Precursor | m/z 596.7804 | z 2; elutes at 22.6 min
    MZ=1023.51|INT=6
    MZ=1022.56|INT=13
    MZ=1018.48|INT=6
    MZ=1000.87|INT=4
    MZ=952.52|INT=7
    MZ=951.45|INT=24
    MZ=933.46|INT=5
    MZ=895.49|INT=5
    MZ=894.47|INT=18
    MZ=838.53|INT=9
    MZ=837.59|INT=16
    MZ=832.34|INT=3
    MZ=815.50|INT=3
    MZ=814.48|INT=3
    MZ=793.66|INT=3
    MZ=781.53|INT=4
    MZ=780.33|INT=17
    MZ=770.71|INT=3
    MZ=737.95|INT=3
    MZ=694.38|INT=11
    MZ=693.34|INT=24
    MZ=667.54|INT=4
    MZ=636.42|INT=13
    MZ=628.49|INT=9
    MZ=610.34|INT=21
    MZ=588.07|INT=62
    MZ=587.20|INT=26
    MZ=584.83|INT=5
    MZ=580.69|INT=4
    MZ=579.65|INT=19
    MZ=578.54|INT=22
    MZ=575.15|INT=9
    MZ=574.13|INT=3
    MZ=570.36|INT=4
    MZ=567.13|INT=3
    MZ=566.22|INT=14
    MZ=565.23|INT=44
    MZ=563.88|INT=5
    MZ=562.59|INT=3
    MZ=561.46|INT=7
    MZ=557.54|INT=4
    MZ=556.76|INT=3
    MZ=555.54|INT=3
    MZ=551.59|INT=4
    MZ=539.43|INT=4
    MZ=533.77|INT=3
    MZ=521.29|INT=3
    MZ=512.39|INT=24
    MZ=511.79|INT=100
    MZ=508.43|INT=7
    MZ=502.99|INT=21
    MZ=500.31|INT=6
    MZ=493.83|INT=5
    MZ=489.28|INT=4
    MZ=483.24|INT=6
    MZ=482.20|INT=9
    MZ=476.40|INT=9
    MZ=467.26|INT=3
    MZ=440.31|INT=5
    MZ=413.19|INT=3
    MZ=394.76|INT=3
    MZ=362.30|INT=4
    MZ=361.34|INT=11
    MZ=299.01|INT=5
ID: AVAGGGSGAGM[Oxidation]WR
How sure: secure, 99%
Monoisotopic mass: 1191.5455 Da
Error: +0.6 ppm
Bond coverage: 11 of 12
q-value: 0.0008
Order not fixed by the main ion series: A1-V2
Annotated peaks:
361.34 y2
413.19 b6
476.40 y10^2
482.20 b7-H2O
500.31 b7
502.99 y11-H2O^2
508.43 y3
511.79 y11^2
539.43 b8-H2O
557.54 b8
565.23 y4
566.22 y4 13C
588.07 precursor-H2O^2
610.34 b9-H2O
628.49 b9
636.42 y5
667.54 b10-H2O
693.34 y6
694.38 y6 13C
780.33 y7
781.53 y7 13C
814.48 b11-H2O
832.34 b11
837.59 y8
838.53 y8 13C
894.47 y9
895.49 y9 13C
933.46 y10-H2O
951.45 y10
952.52 y10 13C
1018.48 b12
1022.56 y11
1023.51 y11 13C

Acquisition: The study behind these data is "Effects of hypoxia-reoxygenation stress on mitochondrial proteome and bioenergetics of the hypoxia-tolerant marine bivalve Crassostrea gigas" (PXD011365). Organism(s): Magallana gigas. The sample was digested using trypsin. Ions fragmented via CID. Low-resolution MS/MS; allow 0.5 m/z on fragment masses.